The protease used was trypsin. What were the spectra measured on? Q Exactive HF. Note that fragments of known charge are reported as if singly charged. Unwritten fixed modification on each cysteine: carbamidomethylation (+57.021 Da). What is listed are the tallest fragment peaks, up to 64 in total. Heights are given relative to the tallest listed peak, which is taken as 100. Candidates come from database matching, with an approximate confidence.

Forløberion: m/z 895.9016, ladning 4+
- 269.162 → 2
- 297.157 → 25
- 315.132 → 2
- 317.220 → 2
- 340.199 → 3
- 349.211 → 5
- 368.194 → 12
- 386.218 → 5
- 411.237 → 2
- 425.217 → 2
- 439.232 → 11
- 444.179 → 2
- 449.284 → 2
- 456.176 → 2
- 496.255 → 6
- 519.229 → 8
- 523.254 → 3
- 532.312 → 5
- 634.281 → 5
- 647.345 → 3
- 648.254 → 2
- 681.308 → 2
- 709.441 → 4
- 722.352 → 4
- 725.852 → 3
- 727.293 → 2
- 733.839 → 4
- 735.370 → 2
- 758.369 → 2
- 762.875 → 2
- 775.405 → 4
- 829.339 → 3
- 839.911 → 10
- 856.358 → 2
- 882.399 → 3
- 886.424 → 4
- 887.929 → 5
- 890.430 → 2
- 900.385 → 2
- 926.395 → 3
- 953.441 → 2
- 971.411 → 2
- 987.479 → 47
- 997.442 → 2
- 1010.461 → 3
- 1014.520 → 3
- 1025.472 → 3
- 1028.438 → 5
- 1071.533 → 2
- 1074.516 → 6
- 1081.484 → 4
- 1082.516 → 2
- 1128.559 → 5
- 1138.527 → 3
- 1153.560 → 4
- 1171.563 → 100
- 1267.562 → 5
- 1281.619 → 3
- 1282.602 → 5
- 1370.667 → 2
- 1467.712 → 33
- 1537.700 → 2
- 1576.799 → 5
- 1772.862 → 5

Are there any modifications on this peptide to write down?
No, there is none to report.

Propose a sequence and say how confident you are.
AGAPAAGPESGSGAGEQAADTDSGTPAQPSPDQDSGAAVK
Assignment confidence: almost certain
Other candidates: none

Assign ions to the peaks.
y3 = 317.220; y6 = 532.312; y7 = 647.345; y8 = 775.405; y9 = 890.430; y10 = 987.479; y11 = 1074.516; y12 = 1171.563; y14 = 1370.667; y15 = 1467.712; b4 = 297.157; b5 = 368.194; b6 = 439.232; b7 = 496.255; b9 = 722.352; b12 = 953.441; b13 = 1010.461; b14 = 1081.484; b15 = 1138.527; b16 = 1267.562; b19 = 1537.700; y8-NH3 = 758.369; y12-H2O = 1153.560; y13-H2O = 1281.619; y13-NH3 = 1282.602; y15-NH3^2 = 725.852; a4 = 269.162; a5 = 340.199; a6 = 411.237; internal-GEQ = 315.132; internal-PDQD = 456.176; internal-PAAGPE = 523.254

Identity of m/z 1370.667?
The signal at m/z 1370.667 is annotated y14: the last 14 residues (AQPSPDQDSGAAVK), charge 1+.